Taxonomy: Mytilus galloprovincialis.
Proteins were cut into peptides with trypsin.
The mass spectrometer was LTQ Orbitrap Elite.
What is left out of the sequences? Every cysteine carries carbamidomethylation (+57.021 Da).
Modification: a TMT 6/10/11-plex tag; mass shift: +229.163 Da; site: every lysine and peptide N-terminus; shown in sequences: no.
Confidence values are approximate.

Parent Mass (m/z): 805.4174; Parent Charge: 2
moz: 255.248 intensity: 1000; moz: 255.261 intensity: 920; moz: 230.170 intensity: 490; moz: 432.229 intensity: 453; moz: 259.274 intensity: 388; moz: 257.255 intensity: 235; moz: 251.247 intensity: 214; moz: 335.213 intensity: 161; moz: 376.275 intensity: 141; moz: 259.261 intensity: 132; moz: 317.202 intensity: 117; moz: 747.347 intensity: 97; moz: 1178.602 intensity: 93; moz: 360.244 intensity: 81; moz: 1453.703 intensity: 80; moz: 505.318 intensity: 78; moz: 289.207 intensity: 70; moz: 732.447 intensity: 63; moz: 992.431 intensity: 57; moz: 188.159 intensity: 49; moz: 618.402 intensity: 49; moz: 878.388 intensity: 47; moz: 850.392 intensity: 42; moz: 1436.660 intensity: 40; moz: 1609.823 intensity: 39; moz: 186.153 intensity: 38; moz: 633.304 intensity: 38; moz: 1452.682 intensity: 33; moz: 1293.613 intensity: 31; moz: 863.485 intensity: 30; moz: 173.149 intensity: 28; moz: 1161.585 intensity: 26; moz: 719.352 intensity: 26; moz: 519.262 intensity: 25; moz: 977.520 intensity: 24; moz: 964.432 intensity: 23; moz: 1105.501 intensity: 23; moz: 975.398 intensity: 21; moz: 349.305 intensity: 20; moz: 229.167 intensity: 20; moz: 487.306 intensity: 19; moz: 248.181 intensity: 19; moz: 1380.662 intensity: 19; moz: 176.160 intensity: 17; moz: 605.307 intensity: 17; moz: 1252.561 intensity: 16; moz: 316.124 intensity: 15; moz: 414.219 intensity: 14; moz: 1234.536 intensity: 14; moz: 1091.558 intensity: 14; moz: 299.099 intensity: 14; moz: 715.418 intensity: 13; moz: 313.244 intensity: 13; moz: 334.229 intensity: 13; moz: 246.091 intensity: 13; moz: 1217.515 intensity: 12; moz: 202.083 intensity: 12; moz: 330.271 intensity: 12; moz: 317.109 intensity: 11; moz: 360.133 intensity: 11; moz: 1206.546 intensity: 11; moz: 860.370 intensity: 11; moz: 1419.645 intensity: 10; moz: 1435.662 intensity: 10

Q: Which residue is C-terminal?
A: Residue: lysine (K).

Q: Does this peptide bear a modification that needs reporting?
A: No, nothing to report.

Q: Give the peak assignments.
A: whole tag at 230.170, a(1) at 289.207, b(1) at 317.202, y(1) at 376.275, b(2)-NH3 at 414.219, y(2)-H2O at 487.306, y(2) at 505.318, y(3) at 618.402, y(4)-NH3 at 715.418, a(5) at 719.352, y(4) at 732.447, b(5) at 747.347, a(6) at 850.392, b(6)-H2O at 860.370, y(5) at 863.485, b(6) at 878.388, a(7) at 964.432, b(7)-NH3 at 975.398, b(7) at 992.431, y(8)-H2O at 1161.585, parent at 1609.823

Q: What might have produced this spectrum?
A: SNSNDMNLEK
Match probability: 0.95
Not ruled out: none close

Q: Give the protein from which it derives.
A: WSC domain-containing protein (MGAL_10B051339, A0A8B6GP00), residues 75 to 84.

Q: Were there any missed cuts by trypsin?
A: No missed sites.